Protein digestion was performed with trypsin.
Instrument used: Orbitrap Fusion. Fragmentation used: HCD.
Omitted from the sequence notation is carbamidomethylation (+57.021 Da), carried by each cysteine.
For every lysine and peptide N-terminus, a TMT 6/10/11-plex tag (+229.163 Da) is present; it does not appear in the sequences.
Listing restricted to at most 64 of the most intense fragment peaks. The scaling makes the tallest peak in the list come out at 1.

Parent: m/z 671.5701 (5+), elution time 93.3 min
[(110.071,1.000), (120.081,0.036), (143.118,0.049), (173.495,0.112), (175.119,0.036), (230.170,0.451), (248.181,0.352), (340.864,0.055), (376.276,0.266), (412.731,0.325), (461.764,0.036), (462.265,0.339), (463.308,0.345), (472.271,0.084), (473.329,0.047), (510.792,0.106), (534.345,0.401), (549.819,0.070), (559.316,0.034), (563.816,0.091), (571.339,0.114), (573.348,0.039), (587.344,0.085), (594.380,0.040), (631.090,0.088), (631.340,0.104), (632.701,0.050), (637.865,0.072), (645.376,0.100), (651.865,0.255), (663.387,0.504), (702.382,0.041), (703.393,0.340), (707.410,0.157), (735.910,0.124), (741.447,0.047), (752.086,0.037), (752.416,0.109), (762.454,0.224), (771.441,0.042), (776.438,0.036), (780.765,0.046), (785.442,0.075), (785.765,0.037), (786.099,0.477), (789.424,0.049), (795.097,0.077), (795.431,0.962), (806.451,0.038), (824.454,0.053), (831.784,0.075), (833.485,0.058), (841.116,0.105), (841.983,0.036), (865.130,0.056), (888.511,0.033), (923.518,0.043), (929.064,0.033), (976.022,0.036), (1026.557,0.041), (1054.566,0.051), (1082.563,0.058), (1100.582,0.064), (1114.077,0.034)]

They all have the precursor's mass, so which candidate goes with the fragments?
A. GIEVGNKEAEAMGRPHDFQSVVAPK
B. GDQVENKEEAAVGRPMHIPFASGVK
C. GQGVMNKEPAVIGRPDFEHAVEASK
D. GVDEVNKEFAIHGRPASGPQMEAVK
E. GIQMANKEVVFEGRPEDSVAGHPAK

Candidate C.

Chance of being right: 0.99
Assigned peaks:
110.071 immonium H
120.081 immonium F
230.170 cleaved tag
376.276 y1
463.308 y2
472.271 b3
534.345 y3
571.339 b4
587.344 b7^2
632.701 b14^3
645.376 y4-H2O
651.865 b8^2
663.387 y4
702.382 b5
703.393 b16^3
735.910 b10^2
752.416 b17^3
762.454 y5
776.438 b11-H2O^2
785.442 b11^2
795.431 b18^3
833.485 y6
841.116 b19^3
841.983 b12^2
1026.557 y17^2
1082.563 y8-NH3